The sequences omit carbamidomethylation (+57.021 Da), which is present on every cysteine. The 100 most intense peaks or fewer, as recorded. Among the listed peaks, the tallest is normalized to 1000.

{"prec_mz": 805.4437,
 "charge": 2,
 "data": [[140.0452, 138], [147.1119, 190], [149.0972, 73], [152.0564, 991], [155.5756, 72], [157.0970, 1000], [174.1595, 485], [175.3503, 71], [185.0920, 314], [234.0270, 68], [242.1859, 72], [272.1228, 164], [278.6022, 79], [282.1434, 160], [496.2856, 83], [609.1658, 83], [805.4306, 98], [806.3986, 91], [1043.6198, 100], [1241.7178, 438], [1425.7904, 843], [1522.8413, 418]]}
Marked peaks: 147.1119 = y1 +K, 1043.6198 = y11, 1241.7178 = y13 +PT, 1425.7904 = y15 +PS, 1522.8413 = y16 +P, 185.0920 = b2 +SP, 282.1434 = b3 +P, 157.0970 = a2
Likeliest peptide: SPPSPTPTLGISSGLAK
Confidence in the match: probable
Could also be: none
Mods: none | Calculated monoisotopic mass: 1608.8723 Da | Matched intensity: 57% | Cleavages seen: 6 of 16 | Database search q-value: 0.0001 | Source protein: Probable ATP-dependent RNA helicase spindle-E (ythc-2, Q20644) | Protein positions: 540-556 | Taxon: Caenorhabditis elegans | Neutral mass: 1608.873 Da | Stretches of unproven order: P5-T6, P7-A16

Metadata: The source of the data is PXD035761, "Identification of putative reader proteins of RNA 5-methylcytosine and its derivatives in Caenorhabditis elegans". Sample from Caenorhabditis elegans. Sample details: material: whole worm lysate, RNA bait pulldown; time: gravid adult; medium: NGM plates with E. coli HB101. Peptides were generated by digestion with trypsin. Tandem mass spectra were obtained on Q Exactive. Fragment peaks have been charge-reduced to 1+ wherever their charge could be determined.